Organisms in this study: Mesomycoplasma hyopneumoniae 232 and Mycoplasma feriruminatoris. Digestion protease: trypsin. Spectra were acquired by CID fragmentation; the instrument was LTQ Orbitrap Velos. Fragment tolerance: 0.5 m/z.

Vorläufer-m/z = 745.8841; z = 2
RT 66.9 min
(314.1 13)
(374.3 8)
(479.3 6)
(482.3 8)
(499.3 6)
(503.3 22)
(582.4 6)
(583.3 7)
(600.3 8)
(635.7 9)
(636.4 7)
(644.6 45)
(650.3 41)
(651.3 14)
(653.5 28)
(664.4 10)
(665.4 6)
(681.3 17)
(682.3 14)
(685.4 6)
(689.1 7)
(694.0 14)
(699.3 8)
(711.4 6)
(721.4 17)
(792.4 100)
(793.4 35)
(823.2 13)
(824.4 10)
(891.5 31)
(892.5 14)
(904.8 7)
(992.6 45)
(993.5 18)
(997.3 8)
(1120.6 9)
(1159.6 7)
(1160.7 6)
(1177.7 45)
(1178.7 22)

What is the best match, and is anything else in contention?
NAQGQTVAAFENLK (high)

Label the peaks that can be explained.
314.1 b3
374.3 y3
482.3 b5-NH3
499.3 b5
503.3 y4
582.4 b6-H2O
583.3 b6-NH3
600.3 b6
644.6 y12-H2O^2+
650.3 y5
651.3 y5 isotope
653.5 y12^2+
681.3 b7-H2O
689.1 y13^2+
699.3 b7
721.4 y6
792.4 y7
793.4 y7 isotope
891.5 y8
892.5 y8 isotope
992.6 y9
993.5 y9 isotope
1120.6 y10
1159.6 y11-H2O
1177.7 y11
1178.7 y11 isotope

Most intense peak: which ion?
m/z 792.4 is identified as y7, representing the last 7 residues (AAFENLK), charge 1+.